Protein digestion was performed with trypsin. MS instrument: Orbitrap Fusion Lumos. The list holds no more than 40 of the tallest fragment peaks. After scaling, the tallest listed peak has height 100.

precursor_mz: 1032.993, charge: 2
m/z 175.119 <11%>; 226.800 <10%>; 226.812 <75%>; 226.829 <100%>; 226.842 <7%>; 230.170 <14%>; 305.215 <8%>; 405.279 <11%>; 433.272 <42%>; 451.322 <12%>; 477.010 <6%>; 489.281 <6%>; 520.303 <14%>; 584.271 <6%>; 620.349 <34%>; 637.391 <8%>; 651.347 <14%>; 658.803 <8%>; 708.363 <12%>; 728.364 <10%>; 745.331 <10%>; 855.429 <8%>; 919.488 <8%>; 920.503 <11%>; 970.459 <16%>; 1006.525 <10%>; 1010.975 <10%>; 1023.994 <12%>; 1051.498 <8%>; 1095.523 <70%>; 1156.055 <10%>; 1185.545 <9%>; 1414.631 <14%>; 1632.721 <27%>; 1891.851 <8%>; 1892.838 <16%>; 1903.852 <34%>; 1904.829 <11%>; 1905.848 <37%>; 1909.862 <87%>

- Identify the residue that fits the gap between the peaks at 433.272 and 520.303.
  The spacing comes out at 87.031. That corresponds to serine (S), residue mass 87.032.

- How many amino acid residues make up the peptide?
  16 residues in total.

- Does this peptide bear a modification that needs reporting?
  Yes, modified as follows: a TMTpro tag on the N-terminus.

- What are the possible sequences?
  [+304.2071]-QSMGFDTNMEGGFLAR
ID confidence: 0.99

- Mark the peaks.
    175.119 y1
  620.349 y6
  1095.523 y10
  1414.631 y13
  1632.721 y15
  433.272 b1
  520.303 b2
  651.347 b3
  708.363 b4
  855.429 b5
  970.459 b6
  1185.545 b8
  489.281 y4-NH3
  405.279 a1
  1023.994 precursor-H2O²⁺
  305.215 tag ion

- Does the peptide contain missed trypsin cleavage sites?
  Count: 0.